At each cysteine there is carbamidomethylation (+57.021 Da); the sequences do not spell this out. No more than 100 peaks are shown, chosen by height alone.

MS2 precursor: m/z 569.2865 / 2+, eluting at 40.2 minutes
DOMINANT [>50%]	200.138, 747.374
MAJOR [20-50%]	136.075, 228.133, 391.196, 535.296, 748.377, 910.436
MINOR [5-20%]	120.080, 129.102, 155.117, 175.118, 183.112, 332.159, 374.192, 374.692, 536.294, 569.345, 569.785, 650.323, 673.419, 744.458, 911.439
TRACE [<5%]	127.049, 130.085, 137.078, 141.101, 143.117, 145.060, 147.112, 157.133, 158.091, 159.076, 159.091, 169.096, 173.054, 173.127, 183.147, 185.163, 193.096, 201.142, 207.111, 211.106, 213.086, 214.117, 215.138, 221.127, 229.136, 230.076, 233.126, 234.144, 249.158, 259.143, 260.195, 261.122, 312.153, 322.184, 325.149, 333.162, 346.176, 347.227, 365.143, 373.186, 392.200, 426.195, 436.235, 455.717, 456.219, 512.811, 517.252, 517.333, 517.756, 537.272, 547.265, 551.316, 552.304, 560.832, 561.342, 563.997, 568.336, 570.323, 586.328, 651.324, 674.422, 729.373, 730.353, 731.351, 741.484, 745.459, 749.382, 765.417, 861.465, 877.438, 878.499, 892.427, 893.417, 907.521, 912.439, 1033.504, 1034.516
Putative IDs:
1. NLYPDVNFR: very high, 99%
Explained intensity: 75%; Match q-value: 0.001; Source protein: SWI/SNF chromatin remodeling complex subunit swsn-7 (swsn-7, Q09441); Taxon: Caenorhabditis elegans; Precursor neutral mass: 1136.558 Da; Residues the ladder does not order: N1-L2, V6-N7
Fragment annotation: y1 = 175.12; y2 = 322.18; y4 = 535.30; y5 = 650.32; y6 = 747.37; y6 2+ = 374.19; y7 = 910.44; y7 2+ = 455.72; b2 = 228.13; b3 = 391.20; y1-NH3 = 158.09; y6-NH3 = 730.35; y7-H2O = 892.43; y7-NH3 = 893.42; b2-NH3 = 211.11; b3-H2O = 373.19; a2 = 200.14; int PD = 213.09; int VN = 214.12; int YP-CO = 233.13; int YP = 261.12; int PDV = 312.15; int PDVN = 426.20; F immonium = 120.08; Y immonium = 136.08; Y immonium M+1 = 137.08; a2 M+1 = 201.14; b2 M+1 = 229.14; y6 2+ M+1 = 374.69; b3 M+1 = 392.20; y7 2+ M+1 = 456.22; y5 M+1 = 651.32; y6-NH3 M+1 = 731.35; y6 M+1 = 748.38; y6 M+2 = 749.38; y7 M+1 = 911.44; y7 M+2 = 912.44

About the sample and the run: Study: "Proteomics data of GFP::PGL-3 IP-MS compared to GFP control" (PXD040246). The sample was sourced from Caenorhabditis elegans. The sample: material: embryos; treatment: heat stress (26 °C); extract: GFP-Trap immunoprecipitation. Enzymatic digestion was performed using trypsin. Acquisition: HCD on Orbitrap Exploris 480.